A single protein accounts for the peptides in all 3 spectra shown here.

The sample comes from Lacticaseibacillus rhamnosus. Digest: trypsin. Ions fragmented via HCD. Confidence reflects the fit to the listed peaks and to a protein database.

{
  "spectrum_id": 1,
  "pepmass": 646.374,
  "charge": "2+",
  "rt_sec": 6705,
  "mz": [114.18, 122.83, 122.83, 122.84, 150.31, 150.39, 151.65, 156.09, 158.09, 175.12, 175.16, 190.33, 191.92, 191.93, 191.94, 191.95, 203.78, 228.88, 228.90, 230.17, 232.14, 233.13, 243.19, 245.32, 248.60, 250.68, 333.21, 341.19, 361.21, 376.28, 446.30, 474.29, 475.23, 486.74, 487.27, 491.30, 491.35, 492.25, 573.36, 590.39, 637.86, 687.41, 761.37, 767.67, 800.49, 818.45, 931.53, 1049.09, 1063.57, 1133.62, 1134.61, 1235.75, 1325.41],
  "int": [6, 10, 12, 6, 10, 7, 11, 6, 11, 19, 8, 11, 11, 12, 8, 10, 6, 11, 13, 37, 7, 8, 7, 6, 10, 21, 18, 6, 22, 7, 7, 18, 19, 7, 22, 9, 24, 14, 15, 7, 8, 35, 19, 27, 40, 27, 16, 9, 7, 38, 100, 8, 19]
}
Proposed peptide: [TMT6plex]-MIVNLPYGR
Reliability: 99%
Peak labels:
158.09	y1-NH3
175.12	y1
230.17	tag ion
232.14	y2
333.21	a1
361.21	b1
474.29	b2
475.23	y4-NH3
492.25	y4
573.36	b3
637.86	precursor-NH3++
687.41	b4
800.49	b5
818.45	y7
931.53	y8

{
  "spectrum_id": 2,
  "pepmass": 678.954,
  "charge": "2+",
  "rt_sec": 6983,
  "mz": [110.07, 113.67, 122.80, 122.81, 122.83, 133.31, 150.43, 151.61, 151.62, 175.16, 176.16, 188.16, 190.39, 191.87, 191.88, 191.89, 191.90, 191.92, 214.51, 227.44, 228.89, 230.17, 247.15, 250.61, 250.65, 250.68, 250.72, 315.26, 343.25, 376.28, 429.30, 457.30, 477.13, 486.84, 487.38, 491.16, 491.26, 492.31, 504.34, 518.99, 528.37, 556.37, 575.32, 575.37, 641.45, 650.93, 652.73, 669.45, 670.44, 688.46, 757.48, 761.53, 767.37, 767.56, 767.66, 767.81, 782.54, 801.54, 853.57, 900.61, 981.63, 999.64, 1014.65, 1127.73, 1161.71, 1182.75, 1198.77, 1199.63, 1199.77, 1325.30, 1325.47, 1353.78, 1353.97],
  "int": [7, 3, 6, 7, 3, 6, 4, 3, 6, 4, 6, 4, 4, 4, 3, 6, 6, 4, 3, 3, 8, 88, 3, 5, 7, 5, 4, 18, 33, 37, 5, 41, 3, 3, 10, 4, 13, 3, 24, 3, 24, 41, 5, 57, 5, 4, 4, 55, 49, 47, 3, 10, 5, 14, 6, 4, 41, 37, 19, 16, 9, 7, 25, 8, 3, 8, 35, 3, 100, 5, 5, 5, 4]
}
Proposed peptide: [TMT6plex]-LNVLIAQK[TMT6plex]
Reliability: 99%
Peak labels:
230.17	tag ion
315.26	a1
343.25	b1
376.28	y1
429.30	a2
457.30	b2
504.34	y2
528.37	a3
556.37	b3
575.37	y3
641.45	a4
669.45	b4
670.44	precursor-NH3++
688.46	y4
782.54	b5
801.54	y5
853.57	b6
900.61	y6
981.63	b7
1014.65	y7

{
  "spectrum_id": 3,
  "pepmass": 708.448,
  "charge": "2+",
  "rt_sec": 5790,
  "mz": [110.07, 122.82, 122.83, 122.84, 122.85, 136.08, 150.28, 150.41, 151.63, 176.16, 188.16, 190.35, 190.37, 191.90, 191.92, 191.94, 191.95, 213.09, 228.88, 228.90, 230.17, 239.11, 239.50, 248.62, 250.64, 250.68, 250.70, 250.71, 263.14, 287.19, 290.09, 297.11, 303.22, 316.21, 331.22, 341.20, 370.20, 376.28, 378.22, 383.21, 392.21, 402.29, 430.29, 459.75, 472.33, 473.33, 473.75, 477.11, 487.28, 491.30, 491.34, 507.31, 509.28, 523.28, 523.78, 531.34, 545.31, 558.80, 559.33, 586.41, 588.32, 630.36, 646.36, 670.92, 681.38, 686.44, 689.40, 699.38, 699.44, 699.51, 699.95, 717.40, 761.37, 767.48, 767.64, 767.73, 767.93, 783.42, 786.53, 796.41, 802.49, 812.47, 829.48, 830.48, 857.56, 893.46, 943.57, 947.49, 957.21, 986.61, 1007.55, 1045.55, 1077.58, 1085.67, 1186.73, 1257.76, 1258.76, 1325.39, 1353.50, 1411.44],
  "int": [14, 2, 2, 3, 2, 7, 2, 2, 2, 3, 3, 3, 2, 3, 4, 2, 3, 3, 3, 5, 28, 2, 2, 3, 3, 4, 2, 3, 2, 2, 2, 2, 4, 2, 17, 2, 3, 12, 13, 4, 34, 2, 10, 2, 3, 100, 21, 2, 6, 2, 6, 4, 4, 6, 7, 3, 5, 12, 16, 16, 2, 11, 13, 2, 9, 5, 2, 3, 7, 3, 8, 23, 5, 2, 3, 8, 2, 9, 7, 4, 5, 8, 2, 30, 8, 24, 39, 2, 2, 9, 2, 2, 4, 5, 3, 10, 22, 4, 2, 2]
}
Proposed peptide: [TMT6plex]-TVEASIIPK[TMT6plex]
Reliability: 99%
Peak labels:
230.17	tag ion
303.22	a1
331.22	b1
376.28	y1
402.29	a2
430.29	b2
473.33	y2
531.34	a3
559.33	b3
586.41	y3
630.36	b4
689.40	a5
699.44	precursor-H2O++
699.95	precursor-H2O++ 13C
717.40	b5
786.53	y5
802.49	a6
812.47	b6-H2O
830.48	b6
857.56	y6
943.57	b7
986.61	y7
1085.67	y8
Looks chimeric with: [TMT6plex]-ISDTHYVALPDSSMK[TMT6plex] [z=3] - y2 507.31, b3 545.31, b4 646.36, y4 681.38, b5 783.42, y5 796.41, y6 893.46, b7 1045.55, y8 1077.58

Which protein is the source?
XRE family transcriptional regulator (E6L36_09860, A0AB74IDE8).

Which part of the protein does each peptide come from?
LNVLIAQK (6-13), MIVNLPYGR (202-210), TVEASIIPK (211-219).

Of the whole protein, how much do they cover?
26 of 219 residues covered (12%).